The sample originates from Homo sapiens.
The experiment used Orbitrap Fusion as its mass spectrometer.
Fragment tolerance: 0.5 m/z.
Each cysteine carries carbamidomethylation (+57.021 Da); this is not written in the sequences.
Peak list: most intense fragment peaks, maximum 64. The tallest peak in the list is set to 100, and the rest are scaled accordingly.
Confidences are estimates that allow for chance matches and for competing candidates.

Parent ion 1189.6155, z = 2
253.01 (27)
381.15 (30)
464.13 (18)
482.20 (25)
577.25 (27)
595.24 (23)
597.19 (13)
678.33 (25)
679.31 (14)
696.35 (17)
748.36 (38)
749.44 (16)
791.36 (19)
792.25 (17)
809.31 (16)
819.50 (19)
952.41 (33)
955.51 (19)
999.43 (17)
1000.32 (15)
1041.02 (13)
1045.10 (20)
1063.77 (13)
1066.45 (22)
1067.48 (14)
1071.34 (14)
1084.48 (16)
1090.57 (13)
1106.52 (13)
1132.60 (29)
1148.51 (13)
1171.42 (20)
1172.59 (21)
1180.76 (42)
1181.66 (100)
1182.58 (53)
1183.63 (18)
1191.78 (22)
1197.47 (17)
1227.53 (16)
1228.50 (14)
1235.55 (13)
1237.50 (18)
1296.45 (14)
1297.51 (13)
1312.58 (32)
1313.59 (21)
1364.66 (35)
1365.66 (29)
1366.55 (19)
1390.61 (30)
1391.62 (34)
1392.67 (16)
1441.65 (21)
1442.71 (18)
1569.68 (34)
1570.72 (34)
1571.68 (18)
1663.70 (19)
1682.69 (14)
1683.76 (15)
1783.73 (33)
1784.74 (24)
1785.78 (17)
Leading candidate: DHQTITIQEMPEK(+8.01)APAGQLPR(+10.01) [high, 99%]
Molecular formula: C89[13C]12H166N24[15N]6O33S
Monoisotopic mass: 2377.2179 Da
Organism: Homo sapiens
Marked peaks: b2+ (253.01), b3+ (381.15), b4-H2O+ (464.13), b4+ (482.20), b5-H2O+ (577.25), b5+ (595.24), b6-H2O+ (678.33), b6+ (696.35), y7+ (748.36), y7+ M+1 (749.44), b7-H2O+ (791.36), b7+ (809.31), y8+ (819.50), y9+ (955.51), y18++ (999.43), y19++ (1063.77), b9+ (1066.45), b9+ M+1 (1067.48), y10+ (1084.48), p-H2O++ (1180.76), y11+ (1181.66), y11+ M+1 (1182.58), b10+ (1197.47), y12+ (1312.58), y12+ M+1 (1313.59), y13+ (1441.65), y13+ M+1 (1442.71), y14+ (1569.68), y14+ M+1 (1570.72), y15+ (1682.69), y15+ M+1 (1683.76), y16+ (1783.73), y16+ M+1 (1784.74)